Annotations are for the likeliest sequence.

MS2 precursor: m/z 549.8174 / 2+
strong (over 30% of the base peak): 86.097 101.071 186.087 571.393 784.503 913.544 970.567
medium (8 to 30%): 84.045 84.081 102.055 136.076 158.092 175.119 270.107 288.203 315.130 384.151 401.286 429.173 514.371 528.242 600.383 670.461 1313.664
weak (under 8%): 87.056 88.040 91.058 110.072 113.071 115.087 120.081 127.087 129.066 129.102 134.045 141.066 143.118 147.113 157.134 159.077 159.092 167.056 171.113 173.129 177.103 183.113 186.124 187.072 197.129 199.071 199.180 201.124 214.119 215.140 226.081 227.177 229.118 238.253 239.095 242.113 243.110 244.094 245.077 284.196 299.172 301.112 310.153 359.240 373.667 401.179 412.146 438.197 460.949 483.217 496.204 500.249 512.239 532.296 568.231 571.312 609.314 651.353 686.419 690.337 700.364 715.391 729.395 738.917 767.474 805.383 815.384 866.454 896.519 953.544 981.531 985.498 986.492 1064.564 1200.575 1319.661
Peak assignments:
175.119	y1
288.203	y2
401.286	y3
514.371	y4
571.393	y5
670.461	y6
784.503	y7
913.544	y8
970.567	y9
129.066	b1
186.087	b2
315.130	b3
429.173	b4
528.242	b5
767.474	y7-NH3
896.519	y8-NH3
953.544	y9-NH3
412.146	b4-NH3
568.231	b6-NH3
101.071	a1
158.092	a2
401.179	a4
500.249	a5
143.118	GI-CO internal
159.077	GE-CO internal
171.113	GI internal
186.124	NV-CO internal
187.072	GE internal
199.180	IL-CO internal
214.119	NV internal
226.081	EN-H2O internal
227.177	IL internal
244.094	EN internal
284.196	GIL internal
301.112	GEN internal
84.045	immonium E-H2O
86.097	immonium L/I
87.056	immonium N
102.055	immonium E
Potential peptides:
1. [+57.0215]-AGENVGILLR (85%)
Mods: carbamidomethylation on the N-terminus
Molecular formula: C47H83N15O15
Theoretical neutral mass: 1097.6193 Da
Error: +0.9 ppm
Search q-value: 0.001
Residues the ladder does not order: none

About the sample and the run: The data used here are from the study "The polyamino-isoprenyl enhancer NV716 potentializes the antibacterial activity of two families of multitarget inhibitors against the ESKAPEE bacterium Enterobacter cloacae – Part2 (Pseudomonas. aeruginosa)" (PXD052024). This sample is of Pseudomonas aeruginosa BWHPSA046 origin. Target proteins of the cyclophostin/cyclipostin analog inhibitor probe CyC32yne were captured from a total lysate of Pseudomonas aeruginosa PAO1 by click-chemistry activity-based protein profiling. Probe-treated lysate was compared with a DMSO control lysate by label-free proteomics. enzyme=trypsin. Instrument of acquisition: Q Exactive Plus. Processing: isotope clusters collapsed and converted to charge 1; other peaks left as measured.